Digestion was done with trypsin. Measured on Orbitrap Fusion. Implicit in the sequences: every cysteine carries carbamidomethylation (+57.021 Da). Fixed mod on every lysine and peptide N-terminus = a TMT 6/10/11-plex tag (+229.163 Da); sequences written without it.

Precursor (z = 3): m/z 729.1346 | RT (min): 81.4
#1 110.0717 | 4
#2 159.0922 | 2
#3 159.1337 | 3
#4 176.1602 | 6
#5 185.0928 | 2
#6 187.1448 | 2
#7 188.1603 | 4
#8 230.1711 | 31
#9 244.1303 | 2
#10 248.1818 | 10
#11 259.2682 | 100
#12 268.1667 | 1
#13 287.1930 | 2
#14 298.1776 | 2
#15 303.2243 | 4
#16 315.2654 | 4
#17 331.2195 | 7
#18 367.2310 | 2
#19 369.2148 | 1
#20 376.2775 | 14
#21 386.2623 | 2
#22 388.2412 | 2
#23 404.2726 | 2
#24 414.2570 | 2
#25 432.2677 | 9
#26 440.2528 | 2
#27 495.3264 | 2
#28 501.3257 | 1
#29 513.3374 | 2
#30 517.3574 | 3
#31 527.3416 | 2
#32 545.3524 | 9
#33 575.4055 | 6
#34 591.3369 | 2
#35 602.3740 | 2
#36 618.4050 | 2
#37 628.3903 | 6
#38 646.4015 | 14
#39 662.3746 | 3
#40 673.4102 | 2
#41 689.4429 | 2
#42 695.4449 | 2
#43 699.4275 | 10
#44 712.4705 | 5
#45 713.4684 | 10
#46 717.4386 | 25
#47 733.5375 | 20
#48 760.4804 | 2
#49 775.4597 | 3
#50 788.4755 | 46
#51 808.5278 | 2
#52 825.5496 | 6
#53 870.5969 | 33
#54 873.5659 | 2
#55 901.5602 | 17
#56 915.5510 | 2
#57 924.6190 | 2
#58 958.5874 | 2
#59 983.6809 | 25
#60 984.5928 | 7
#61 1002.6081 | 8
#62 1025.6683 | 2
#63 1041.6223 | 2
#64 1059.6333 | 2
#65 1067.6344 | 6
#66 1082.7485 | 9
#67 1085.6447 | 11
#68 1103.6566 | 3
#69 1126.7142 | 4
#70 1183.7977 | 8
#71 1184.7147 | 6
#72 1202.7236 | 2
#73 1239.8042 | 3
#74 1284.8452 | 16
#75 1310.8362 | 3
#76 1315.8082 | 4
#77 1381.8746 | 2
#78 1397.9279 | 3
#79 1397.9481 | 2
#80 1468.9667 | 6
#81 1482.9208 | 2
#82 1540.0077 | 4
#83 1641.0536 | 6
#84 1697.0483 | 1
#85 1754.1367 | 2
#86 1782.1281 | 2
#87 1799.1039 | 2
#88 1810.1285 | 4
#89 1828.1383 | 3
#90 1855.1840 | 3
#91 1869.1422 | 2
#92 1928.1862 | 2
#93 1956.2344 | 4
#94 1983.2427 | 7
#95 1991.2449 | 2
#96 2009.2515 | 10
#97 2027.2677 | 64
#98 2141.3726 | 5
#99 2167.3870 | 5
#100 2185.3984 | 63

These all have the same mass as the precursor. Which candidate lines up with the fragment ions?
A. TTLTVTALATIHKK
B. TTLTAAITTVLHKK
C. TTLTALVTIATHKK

B, that is, TTLTAAITTVLHKK. Looking at matched b and y ions, we get 15 for A, 25 for B and 15 for C.

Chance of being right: 99%
What each peak is: 2185.40 (prec); 788.48 (b6); 870.60 (y3); 230.17 (cleaved tag); 717.44 (b5); 983.68 (y4); 733.54 (y2); 901.56 (b7); 1284.85 (y7); 646.40 (b4); 376.28 (y1); 1085.64 (b9-H2O); 699.43 (b5-H2O); 1082.75 (y5); 432.27 (b2); 545.35 (b3); 1183.80 (y6); 1002.61 (b8); 331.22 (b1); 984.59 (b8-H2O); 628.39 (b4-H2O); 1184.71 (b10-H2O); 1641.05 (y11); 1468.97 (y9); 110.07 (immonium H); 1540.01 (y10); 1315.81 (b11); 303.22 (a1); 1810.13 (b13); 1855.18 (y13); 1397.93 (y8); 517.36 (a3); 1103.66 (b9); 1754.14 (y12); 495.33 (int. HK); 1782.13 (a13); 404.27 (a2); 1202.72 (b10); 689.44 (a5); 760.48 (a6); 244.13 (int. TAA); 873.57 (a7); 618.41 (a4); 414.26 (b2-H2O); 527.34 (b3-H2O)